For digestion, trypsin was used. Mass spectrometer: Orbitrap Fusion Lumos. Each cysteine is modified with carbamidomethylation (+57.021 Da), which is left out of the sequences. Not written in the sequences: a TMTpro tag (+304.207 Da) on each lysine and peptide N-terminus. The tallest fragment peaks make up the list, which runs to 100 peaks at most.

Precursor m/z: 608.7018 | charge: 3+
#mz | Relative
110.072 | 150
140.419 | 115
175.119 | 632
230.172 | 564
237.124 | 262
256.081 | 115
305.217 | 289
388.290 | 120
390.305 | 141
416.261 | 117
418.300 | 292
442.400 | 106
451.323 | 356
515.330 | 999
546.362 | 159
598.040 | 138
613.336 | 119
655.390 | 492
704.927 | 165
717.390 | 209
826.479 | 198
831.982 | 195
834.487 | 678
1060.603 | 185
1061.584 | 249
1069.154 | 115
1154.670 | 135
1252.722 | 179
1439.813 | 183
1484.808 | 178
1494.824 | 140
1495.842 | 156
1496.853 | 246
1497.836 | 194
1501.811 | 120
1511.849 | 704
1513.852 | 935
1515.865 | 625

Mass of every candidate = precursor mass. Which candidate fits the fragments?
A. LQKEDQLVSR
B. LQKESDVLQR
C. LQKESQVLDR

It's B: LQKESDVLQR. Match counts for b and y ions: 4 for A, 8 for B and 4 for C.

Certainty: confident
Identified fragments: 175.119: y1, 305.217: intact tag, 390.305: a1, 416.261: y3, 418.300: b1, 515.330: y4, 546.362: b2, 613.336: y5-NH3, 655.390: b6^2, 704.927: b7^2, 717.390: y6